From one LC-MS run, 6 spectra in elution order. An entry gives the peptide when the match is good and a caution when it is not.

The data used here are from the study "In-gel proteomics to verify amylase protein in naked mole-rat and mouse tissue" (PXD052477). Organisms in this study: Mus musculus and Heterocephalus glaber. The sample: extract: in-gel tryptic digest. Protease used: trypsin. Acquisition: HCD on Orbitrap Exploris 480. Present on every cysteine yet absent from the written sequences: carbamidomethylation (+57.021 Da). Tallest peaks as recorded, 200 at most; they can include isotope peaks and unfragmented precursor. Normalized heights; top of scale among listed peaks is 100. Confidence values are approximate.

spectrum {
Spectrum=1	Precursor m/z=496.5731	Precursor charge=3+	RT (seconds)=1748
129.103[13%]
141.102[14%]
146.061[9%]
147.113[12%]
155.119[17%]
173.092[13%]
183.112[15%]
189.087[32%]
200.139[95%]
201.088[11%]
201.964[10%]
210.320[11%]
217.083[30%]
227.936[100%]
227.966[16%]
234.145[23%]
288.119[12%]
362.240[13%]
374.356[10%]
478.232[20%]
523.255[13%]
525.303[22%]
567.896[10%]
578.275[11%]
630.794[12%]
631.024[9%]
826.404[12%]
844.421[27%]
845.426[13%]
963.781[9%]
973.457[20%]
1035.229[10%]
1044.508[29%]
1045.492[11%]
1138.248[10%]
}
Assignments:
mz,ion
129.103,y1-H2O
147.113,y1
173.092,EA-CO internal
189.087,SE-CO internal
200.139,a2
201.088,EA internal
217.083,SE internal
234.145,y2
288.119,SEA internal
362.240,y3
478.232,y7-H2O²⁺
525.303,y4
578.275,y9-H2O²⁺
630.794,y10²⁺
826.404,y6-H2O
844.421,y6
845.426,y6 M+1
973.457,y7
1044.508,y8
Proposed peptide: NISEAEEW(+3.99)YKSK, highly likely, 90%
Formula: C65H98N16O24

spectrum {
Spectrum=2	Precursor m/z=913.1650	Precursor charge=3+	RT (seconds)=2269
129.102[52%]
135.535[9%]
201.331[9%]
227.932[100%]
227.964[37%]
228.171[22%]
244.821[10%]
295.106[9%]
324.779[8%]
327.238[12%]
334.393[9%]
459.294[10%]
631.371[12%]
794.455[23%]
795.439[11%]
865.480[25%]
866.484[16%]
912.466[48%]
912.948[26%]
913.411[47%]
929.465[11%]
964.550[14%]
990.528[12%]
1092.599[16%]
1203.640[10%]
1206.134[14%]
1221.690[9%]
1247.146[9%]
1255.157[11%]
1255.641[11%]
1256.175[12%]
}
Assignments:
mz,ion
129.102,y1-H2O
228.171,b2
327.238,b3
459.294,y5
865.480,y9
866.484,y9 M+1
964.550,y10
990.528,b9
1092.599,y11
1203.640,b23²⁺
1255.157,y24²⁺
Proposed peptide: VKVGNEYVTKGQNVQQVAYATGALAK selected as M+1, highly likely, 85%
Formula: C121H198N34O38
Protein's organism: Heterocephalus glaber

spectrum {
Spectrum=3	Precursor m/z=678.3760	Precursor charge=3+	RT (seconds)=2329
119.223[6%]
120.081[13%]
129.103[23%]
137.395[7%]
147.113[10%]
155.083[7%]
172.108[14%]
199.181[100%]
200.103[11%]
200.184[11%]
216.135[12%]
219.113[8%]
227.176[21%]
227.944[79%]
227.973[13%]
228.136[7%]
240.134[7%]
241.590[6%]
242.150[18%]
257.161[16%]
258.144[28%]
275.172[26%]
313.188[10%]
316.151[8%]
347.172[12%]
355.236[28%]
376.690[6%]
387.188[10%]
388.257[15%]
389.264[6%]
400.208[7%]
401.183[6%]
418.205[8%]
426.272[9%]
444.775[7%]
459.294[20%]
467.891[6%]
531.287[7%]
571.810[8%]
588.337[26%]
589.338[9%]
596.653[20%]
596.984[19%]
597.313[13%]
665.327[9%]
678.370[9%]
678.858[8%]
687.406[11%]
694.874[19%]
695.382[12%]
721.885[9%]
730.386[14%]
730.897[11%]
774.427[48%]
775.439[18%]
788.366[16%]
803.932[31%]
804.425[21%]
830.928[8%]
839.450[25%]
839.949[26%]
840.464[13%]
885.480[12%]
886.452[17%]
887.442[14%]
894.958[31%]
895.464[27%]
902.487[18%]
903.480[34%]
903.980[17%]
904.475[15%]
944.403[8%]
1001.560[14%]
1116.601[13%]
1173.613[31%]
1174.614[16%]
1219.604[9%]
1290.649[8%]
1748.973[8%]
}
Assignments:
mz,ion
120.081,Imm-F
129.103,y1-H2O
147.113,y1
172.108,QA-CO internal
199.181,a2
200.103,QA internal
200.184,a2 M+1
216.135,SK internal
219.113,AF internal
227.176,b2
228.136,VQ internal
242.150,IQ internal
257.161,y2-H2O
258.144,y2-NH3
275.172,y2
313.188,IQA internal
316.151,SVE internal
347.172,QAF internal
355.236,b3
387.188,SVEA internal
388.257,y3
426.272,b4
459.294,y4
588.337,y5
589.338,y5 M+1
687.406,y6
694.874,y13²⁺
695.382,y13²⁺ M+1
721.885,y14-NH3²⁺
730.386,y14²⁺
803.932,y15²⁺
830.928,y16-NH3²⁺
839.450,y16²⁺
839.949,y16²⁺ M+1
885.480,y8-NH3
894.958,y17-NH3²⁺
895.464,y17-NH3²⁺ M+1
902.487,y8
903.480,y17²⁺
903.980,y17²⁺ M+1
904.475,y17²⁺ M+2
1001.560,y9
1116.601,y10
1173.613,y11
1174.614,y11 M+1
Proposed peptide: LIQAFASKGDVQSVEAIQK selected as M+1, almost certain, 99%
Formula: C90H150N24O29

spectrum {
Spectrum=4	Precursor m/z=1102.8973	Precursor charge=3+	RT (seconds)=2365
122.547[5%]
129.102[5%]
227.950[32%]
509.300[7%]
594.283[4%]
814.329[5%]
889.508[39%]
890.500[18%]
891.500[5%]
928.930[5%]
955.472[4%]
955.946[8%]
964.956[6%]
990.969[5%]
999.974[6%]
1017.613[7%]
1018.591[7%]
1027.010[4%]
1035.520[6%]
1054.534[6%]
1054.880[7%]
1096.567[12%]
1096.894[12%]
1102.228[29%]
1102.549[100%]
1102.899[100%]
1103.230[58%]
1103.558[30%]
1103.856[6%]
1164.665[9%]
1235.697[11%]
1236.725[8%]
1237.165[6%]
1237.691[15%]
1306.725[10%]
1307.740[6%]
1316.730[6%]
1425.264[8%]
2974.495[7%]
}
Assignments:
mz,ion
129.102,y1-H2O
509.300,y10²⁺
814.329,b9-H2O
889.508,y9
928.930,b20²⁺
955.946,b21-NH3²⁺
990.969,b22-H2O²⁺
999.974,b22²⁺
1017.613,y10
1096.567,parent-NH3³⁺
1096.894,parent-NH3³⁺ M+1
1102.228,parent³⁺
1164.665,y11
1235.697,y12
1237.165,y26²⁺
1306.725,y13
2974.495,b32
Proposed peptide: SGPESSESAGPSRPGATSLTAAAAFKPVSSTSAIK selected as M+2, about even, 60%

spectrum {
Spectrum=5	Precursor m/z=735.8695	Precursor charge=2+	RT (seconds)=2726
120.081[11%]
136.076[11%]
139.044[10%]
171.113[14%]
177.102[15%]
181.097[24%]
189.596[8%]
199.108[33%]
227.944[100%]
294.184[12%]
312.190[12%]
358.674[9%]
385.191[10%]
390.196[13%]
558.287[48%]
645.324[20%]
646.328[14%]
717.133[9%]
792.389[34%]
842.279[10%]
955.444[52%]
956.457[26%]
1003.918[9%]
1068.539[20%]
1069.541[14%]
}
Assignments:
mz,ion
120.081,Imm-F
136.076,Imm-Y
171.113,PT-CO internal
177.102,a2
181.097,PT-H2O internal
199.108,PT internal
294.184,PTI-H2O internal
312.190,PTI internal
385.191,b4-H2O
390.196,y3
558.287,y5
645.324,y6
646.328,y6 M+1
792.389,y7
955.444,y8
1068.539,y9
1069.541,y9 M+1
Proposed peptide: GFPTIYFSPANQ(+0.98)K, more likely than not, 65%; GFPTIYFSPAN(+0.98)QK, less likely, 35%

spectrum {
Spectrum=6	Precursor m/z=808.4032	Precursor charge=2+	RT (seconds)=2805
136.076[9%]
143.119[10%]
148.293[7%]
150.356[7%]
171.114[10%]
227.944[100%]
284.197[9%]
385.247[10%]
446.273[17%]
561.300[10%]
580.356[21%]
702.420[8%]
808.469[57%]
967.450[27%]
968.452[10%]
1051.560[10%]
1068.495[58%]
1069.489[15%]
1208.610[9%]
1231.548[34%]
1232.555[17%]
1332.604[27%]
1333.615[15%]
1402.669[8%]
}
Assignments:
mz,ion
136.076,Imm-Y
143.119,a2
171.114,b2
284.197,b3
385.247,b4
446.273,y4
561.300,y5
967.450,y8
968.452,y8 M+1
1068.495,y9
1231.548,y10
1232.555,y10 M+1
1332.604,y11
1333.615,y11 M+1
Proposed peptide: GLLTYTSW(+3.99)EDALSR, highly likely, 85%
Formula: C71H110N18O25